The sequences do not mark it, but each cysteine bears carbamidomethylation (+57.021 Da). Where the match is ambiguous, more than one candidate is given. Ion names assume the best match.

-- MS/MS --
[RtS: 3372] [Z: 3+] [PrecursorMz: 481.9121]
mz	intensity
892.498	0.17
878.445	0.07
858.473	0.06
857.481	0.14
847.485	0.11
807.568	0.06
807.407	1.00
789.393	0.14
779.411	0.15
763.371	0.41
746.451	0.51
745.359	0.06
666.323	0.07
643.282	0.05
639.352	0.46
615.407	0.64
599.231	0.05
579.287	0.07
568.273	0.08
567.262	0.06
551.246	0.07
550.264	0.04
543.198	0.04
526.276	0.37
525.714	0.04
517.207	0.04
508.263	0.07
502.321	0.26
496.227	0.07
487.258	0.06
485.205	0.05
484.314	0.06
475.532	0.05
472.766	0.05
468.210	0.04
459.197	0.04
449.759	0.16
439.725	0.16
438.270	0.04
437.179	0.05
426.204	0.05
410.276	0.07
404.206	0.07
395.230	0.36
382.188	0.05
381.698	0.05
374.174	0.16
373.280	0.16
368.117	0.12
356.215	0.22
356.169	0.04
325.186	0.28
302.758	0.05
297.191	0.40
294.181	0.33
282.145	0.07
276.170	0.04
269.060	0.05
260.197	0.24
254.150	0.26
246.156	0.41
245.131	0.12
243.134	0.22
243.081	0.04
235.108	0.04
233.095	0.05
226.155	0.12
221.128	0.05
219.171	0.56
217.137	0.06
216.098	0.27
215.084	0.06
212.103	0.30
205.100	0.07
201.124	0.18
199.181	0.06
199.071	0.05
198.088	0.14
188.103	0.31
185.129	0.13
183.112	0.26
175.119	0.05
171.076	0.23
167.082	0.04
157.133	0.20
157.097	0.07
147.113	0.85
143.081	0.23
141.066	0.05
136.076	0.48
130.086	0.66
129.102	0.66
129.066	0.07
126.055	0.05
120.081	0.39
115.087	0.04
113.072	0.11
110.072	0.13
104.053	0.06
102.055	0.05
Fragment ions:
mz,ion
102.055,a1
120.081,imm. F
175.119,y1
216.098,a2
246.156,y2
382.188,y7++
437.179,b4-H2O
550.264,b5-H2O
551.246,b5-NH3
568.273,b5
579.287,y5
666.323,y6
745.359,y7-H2O
763.371,y7
Rank 1: ENPNLIPSAFDAR
Est. probability: 90%
Molecular formula: C63H98N18O21; Share of listed intensity explained: 12%; Bond coverage: 6 of 12; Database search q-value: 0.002

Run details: The sample is from Drosophila melanogaster. The sample: material: flight muscle. Digestion was done with trypsin. Acquired on Q Exactive HF with HCD.